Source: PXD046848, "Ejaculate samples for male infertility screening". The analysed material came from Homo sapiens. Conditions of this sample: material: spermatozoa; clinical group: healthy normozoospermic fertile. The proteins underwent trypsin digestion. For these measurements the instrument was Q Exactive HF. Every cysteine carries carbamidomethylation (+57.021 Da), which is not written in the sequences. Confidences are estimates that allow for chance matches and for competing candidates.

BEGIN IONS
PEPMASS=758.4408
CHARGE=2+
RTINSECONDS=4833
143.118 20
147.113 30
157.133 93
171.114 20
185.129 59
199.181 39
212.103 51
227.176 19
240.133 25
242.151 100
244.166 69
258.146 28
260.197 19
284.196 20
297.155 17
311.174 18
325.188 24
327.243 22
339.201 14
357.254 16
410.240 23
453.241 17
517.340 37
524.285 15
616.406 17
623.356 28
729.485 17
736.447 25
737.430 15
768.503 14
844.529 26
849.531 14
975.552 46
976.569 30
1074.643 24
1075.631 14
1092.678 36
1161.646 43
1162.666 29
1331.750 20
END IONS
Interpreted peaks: int(IG-CO) at 143.118, y(1) at 147.113, a(2) at 157.133, int(IG) at 171.114, b(2) at 185.129, int(IL-CO) at 199.181, int(IL) at 227.176, int(GLS-H2O) at 240.133, b(3) at 242.151, int(GLS) at 258.146, y(2) at 260.197, int(IGL) at 284.196, y(5) at 517.340, y(6) at 616.406, y(7) at 729.485, y(8) at 844.529, y(9) at 975.552, y(10) at 1074.643, y(11) at 1161.646, y(13) at 1331.750
Shortlist:
1. AIGLSVMDLVGSILK - very high, 99%
Formula: C68H122N16O20S | Precursor mass error: -4.7 ppm | Intensity explained: 59% | Bond coverage: 11 of 14 | Protein match: L-lactate dehydrogenase C chain (LDHC, P07864) | Species: Homo sapiens | Observed mass: 1514.867 Da | Peptide ends: one end was not made by the enzyme | Order taken from the database: A1-I2, G11-I13